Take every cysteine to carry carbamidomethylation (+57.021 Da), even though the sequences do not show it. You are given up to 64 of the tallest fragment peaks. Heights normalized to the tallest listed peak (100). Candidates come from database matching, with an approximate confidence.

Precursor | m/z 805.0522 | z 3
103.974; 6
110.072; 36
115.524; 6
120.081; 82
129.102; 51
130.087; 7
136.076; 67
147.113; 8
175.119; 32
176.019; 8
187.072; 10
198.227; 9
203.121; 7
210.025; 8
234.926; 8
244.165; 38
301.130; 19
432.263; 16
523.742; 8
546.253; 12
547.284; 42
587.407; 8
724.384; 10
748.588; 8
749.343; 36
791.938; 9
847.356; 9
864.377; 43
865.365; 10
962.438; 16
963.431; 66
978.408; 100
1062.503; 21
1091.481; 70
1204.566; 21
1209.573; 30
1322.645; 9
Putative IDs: {"HYYQNTNGIIFVVDSN(deam)DKER": 0.99}
Modified residues: deamidation on N16; Calculated mass: 2412.1346 Da; Error: +0.1 ppm; Bonds covered: 11 of 19; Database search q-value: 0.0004; Precursor neutral mass: 2412.135 Da
Fragment ions: 175.119 y1 +R, 432.263 y3 +KE, 547.284 y4 +D, 749.343 y6 +SN(deam), 864.377 y7 +D, 963.431 y8 +V, 1062.503 y9 +V, 1209.573 y10 +F, 1322.645 y11 +I, 301.130 b2 +HY, 978.408 b8, 1091.481 b9 +I, 546.253 b9^2+, 1204.566 b10 +I, 847.356 y7-NH3, 110.072 imm H, 120.081 imm F, 136.076 imm Y

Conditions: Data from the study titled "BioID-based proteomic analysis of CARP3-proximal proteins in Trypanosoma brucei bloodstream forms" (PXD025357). The sample was taken from Trypanosoma brucei. Experimental condition: material: cells; time: bloodstream form. Enzyme: trypsin. Instrument for these spectra: Q Exactive. The software merged each recognised isotope cluster into one peak at charge 1.